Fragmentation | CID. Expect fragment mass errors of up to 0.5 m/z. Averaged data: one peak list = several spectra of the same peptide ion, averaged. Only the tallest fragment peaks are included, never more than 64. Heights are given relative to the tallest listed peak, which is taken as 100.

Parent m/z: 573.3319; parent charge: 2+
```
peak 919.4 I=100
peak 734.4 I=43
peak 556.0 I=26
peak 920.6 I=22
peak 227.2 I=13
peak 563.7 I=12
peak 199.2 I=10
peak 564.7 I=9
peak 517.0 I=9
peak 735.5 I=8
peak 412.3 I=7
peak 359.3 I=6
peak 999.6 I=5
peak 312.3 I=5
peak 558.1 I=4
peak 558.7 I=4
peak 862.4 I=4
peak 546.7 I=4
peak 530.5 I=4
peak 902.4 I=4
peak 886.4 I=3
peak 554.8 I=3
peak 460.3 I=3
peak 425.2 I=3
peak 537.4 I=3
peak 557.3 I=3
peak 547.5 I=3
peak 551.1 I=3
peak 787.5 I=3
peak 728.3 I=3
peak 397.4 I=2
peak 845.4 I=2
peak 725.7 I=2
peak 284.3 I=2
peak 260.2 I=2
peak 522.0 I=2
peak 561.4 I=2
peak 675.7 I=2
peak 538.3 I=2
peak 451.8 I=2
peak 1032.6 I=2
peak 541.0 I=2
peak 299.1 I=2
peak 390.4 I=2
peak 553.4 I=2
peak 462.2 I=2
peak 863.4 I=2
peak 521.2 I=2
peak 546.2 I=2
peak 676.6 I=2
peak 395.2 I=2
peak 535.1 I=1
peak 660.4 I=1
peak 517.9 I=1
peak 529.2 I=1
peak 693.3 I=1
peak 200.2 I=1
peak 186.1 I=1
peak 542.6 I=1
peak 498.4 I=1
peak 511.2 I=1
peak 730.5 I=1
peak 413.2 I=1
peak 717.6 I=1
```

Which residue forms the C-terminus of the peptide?
That is lysine (K).

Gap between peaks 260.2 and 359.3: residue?
With a residue mass of 99.1, valine (V) matches the gap of 99.1.

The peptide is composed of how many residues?
Peptide length = 10 residues.

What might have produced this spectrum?
- LLGQYPDVLK: 0.99

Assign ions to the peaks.
y2 = 260.2, y3 = 359.3, y6 = 734.4, y7 = 862.4, y8 = 919.4, y8²⁺ = 460.3, y9 = 1032.6, y9²⁺ = 517.0, b2 = 227.2, b3 = 284.3, b4 = 412.3, b7 = 787.5, b8 = 886.4, b9 = 999.6, y7-NH3 = 845.4, y8-NH3 = 902.4, b5-H2O = 557.3, a2 = 199.2, b4 M+1 = 413.2, y6 M+1 = 735.5, y7 M+1 = 863.4, y8 M+1 = 920.6

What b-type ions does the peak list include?
b2, b3, b4, b7, b8 and b9.

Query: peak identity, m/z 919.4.
m/z: 919.4 | Ion: y8 | Description: the last 8 residues (GQYPDVLK), charge 1+

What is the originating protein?
Probable arginine--tRNA ligase, cytoplasmic (mrs1, O74781), residues 541 to 550.

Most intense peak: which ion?
The m/z 919.4 peak is y8, meaning the last 8 residues (GQYPDVLK), charge 1+.